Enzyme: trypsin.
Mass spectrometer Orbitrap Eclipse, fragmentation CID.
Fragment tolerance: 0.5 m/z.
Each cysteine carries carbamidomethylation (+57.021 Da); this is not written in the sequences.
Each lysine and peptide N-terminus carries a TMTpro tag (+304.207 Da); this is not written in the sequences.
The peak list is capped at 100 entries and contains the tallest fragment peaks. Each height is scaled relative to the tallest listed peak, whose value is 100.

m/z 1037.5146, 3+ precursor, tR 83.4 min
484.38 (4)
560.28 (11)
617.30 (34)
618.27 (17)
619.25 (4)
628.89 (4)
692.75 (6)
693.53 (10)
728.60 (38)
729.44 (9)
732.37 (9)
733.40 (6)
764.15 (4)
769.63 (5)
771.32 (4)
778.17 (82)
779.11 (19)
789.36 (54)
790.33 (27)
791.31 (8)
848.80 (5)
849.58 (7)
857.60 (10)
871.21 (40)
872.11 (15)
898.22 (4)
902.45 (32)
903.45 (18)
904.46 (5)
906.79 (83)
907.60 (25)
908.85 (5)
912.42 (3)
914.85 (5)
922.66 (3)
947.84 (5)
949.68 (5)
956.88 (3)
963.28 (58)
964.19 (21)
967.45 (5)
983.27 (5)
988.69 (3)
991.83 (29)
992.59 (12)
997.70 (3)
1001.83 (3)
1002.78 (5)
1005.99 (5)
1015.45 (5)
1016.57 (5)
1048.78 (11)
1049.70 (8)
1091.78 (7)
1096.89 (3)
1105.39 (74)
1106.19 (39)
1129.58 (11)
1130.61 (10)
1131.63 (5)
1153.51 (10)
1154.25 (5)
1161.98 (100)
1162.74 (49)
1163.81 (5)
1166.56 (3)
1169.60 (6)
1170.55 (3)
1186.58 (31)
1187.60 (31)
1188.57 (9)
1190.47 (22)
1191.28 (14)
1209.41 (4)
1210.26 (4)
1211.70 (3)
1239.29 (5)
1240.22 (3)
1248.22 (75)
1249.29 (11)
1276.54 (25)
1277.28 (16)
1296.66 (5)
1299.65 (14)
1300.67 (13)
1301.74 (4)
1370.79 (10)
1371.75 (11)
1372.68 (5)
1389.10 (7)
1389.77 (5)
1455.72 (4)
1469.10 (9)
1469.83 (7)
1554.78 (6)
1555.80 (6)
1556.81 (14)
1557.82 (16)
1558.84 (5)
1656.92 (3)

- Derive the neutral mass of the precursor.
  Evaluating 3 × (m/z − 1.00728) gives 3109.522 Da.

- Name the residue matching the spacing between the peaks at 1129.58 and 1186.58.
  For a gap of 57.00, the match is glycine (G), with residue mass 57.02.

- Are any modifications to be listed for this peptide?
  None.

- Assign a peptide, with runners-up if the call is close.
  SPHQNVCEQAVWALGNIIGDGPQCR (confidence 0.99)

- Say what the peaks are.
  560.28 is y4; 617.30 is y5; 732.37 is y6; 789.36 is y7; 902.45 is y8; 1015.45 is y9; 1129.58 is y10; 1186.58 is y11; 1299.65 is y12; 1370.79 is y13; 1556.81 is y14; 967.45 is b6; 1455.72 is b10; 728.60 is b10^2; 1554.78 is b11; 778.17 is b11^2; 871.21 is b12^2; 906.79 is b13^2; 963.28 is b14^2; 991.83 is b15^2; 1048.78 is b16^2; 1105.39 is b17^2; 1161.98 is b18^2; 1190.47 is b19^2; 1276.54 is b21^2; 1469.10 is b24^2; 771.32 is y7-H2O; 1169.60 is y11-NH3; 618.27 is y5 isotope; 790.33 is y7 isotope; 903.45 is y8 isotope; 1170.55 is y11-NH3 isotope; 1300.67 is y12 isotope; 1555.80 is b11 isotope; 1557.82 is y14 isotope